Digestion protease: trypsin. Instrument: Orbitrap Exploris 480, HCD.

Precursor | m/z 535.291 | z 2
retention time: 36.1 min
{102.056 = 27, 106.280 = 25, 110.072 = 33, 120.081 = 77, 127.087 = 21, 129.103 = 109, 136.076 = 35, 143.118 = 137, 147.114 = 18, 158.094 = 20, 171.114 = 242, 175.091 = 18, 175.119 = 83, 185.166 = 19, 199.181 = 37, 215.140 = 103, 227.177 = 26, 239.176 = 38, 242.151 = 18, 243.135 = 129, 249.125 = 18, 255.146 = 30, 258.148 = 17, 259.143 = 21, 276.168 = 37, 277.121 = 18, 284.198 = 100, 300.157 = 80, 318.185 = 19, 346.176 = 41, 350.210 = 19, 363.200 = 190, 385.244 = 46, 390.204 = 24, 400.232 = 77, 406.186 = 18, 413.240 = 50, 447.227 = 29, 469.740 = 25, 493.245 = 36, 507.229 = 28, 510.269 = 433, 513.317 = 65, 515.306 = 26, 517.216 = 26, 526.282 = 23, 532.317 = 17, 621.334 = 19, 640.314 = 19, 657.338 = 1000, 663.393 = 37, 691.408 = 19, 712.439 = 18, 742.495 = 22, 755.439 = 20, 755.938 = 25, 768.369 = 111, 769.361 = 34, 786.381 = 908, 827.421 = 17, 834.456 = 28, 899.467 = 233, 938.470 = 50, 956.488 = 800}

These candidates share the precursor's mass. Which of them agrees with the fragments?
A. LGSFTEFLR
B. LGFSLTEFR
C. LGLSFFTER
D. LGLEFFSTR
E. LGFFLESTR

The peptide is LGLEFFSTR (D). Series b and y, matched ions: 5 for A, 5 for B, 6 for C, 11 for D and 7 for E.

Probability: 99%
Matched peaks: y1 at 175.12 | y2 at 276.17 | y3 at 363.20 | y4 at 510.27 | y5 at 657.34 | y6 at 786.38 | y7 at 899.47 | y8 at 956.49 | b2 at 171.11 | b3 at 284.20 | b4 at 413.24 | y1-NH3 at 158.09 | y2-NH3 at 259.14 | y3-NH3 at 346.18 | y4-NH3 at 493.25 | y5-NH3 at 640.31 | y6-H2O at 768.37 | y6-NH3 at 769.36 | y8-H2O at 938.47 | y8-H2O²⁺ at 469.74 | a2 at 143.12 | a4 at 385.24 | precursor-H2O²⁺ at 526.28 | internal LE-CO at 215.14 | internal LE at 243.14 | internal EF-CO at 249.13 | internal EF at 277.12 | internal GLE at 300.16 | internal LEF at 390.20 | internal GLEF at 447.23 | imm(E) at 102.06 | imm(F) at 120.08